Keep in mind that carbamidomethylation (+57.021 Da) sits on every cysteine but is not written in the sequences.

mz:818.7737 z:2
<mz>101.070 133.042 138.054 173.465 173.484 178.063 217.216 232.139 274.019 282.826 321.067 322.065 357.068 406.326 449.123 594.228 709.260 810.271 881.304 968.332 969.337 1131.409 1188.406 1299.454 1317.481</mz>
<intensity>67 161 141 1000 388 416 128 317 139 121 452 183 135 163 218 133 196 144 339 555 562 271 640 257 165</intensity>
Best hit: CCQGYSGDDCSDGR [0.99]
PTMs: only the fixed ones; Calculated monoisotopic mass: 1635.5348 Da; Precursor mass error: -1.2 ppm; Explained intensity: 59%; Order not shown by the fragments: G7-D8, C10-D12, G13-R14
Explained peaks:
101.070 → immonium Q
133.042 → a1
232.139 → y2
321.067 → b2
449.123 → b3
594.228 → y5
709.260 → y6
810.271 → p-NH3^2+
881.304 → y8
968.332 → y9
969.337 → y9 M+1
1131.409 → y10
1188.406 → y11
1299.454 → y12-NH3

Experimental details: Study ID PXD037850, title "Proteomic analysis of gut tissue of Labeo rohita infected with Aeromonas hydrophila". Species sampled: Labeo rohita. The digesting enzyme was trypsin. Acquisition: HCD on Orbitrap Fusion.